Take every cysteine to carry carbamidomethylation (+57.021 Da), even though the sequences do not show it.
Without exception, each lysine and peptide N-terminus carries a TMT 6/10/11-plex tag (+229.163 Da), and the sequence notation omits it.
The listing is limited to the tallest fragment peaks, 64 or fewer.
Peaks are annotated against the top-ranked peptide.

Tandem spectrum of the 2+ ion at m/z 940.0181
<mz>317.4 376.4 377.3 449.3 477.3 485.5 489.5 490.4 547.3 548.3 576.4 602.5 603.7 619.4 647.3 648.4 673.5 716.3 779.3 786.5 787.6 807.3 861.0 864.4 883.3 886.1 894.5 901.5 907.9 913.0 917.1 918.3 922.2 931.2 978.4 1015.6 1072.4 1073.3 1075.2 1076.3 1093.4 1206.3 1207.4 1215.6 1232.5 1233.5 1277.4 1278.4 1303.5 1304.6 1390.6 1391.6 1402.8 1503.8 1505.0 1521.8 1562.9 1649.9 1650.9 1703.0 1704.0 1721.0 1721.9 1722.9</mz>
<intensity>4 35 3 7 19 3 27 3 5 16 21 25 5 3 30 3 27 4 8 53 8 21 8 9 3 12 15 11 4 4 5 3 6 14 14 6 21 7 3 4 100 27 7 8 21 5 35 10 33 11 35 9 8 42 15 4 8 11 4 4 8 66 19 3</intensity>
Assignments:
- b1, 317.4
- y1, 376.4
- y1 13C, 377.3
- a2, 449.3
- b2, 477.3
- y2, 489.5
- y2 13C, 490.4
- a3, 548.3
- b3, 576.4
- y3, 602.5
- a4, 619.4
- b4, 647.3
- b4 13C, 648.4
- y4, 673.5
- a5, 779.3
- y5, 786.5
- y5 13C, 787.6
- b5, 807.3
- b6, 864.4
- y6, 901.5
- parent-H2O^2, 931.2
- b7, 978.4
- y7, 1015.6
- y8, 1072.4
- y8 13C, 1073.3
- b8-NH3, 1076.3
- b8, 1093.4
- b9, 1206.3
- b9 13C, 1207.4
- y9-NH3, 1215.6
- y9, 1232.5
- y9 13C, 1233.5
- b10, 1277.4
- b10 13C, 1278.4
- y10, 1303.5
- y10 13C, 1304.6
- b11, 1390.6
- b11 13C, 1391.6
- y11, 1402.8
- b12, 1503.8
- y12, 1562.9
Peptide call: SCVACGNDIALIK
Assignment confidence: probable, 90%
Chemical formula: C74[13C]8H141N19[15N]2O24S2; Calculated monoisotopic mass: 1878.0109 Da; Backbone bonds with an ion: 12 of 12; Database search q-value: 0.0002; Stretches of unproven order: none

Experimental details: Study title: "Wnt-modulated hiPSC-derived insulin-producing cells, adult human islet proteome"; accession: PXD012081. The sample derives from Homo sapiens. Proteins were digested with trypsin. Acquired on Orbitrap Fusion with CID. Fragment tolerance: 0.5 m/z.